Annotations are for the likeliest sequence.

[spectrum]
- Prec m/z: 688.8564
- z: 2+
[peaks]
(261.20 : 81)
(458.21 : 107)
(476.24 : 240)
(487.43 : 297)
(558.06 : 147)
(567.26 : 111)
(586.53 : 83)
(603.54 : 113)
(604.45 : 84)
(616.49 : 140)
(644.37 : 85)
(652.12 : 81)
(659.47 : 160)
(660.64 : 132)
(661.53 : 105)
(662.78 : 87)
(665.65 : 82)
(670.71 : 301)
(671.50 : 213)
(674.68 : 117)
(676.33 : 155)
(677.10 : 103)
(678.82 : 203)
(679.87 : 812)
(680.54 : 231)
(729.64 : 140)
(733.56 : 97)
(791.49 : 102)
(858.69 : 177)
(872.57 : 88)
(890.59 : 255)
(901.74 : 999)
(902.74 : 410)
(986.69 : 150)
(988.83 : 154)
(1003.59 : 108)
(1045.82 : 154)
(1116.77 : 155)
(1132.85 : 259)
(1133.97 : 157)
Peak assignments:
* 261.20 = y2 +NK
* 487.43 = y4 +LI
* 586.53 = y5 +V
* 733.56 = y6 +F
* 901.74 = y8 +PA
* 988.83 = y9 +S
* 1045.82 = y10 +G
* 1132.85 = y11 +S
* 567.26 = y11++
* 476.24 = b5
* 644.37 = b7 +PA
* 791.49 = b8 +F
* 890.59 = b9 +V
* 1003.59 = b10 +L
* 1116.77 = b11 +I
* 872.57 = b9-H2O
* 616.49 = a7
* 679.87 = p-H2O++
* 902.74 = y8 M+1
* 1133.97 = y11 M+1
Peptide: DESGSPAFVLINK
Confidence: 0.99
Alternative assignments: -
Mods: none | Calculated mass: 1375.6983 Da | Precursor error: -0.1 ppm | Matched intensity: 62% | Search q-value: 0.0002 | Neutral mass: 1375.698 Da

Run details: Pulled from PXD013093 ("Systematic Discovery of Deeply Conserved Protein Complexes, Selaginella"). Taxon: Selaginella moellendorffii. Recorded for this sample: run type: fraction series; material: green tissue; extract: native protein extract, size exclusion chromatography; fraction: SEC fraction 12. Proteolysis was carried out with trypsin. The data come from Orbitrap Fusion Lumos. Fragment masses are of low resolution, good to about 0.5 m/z.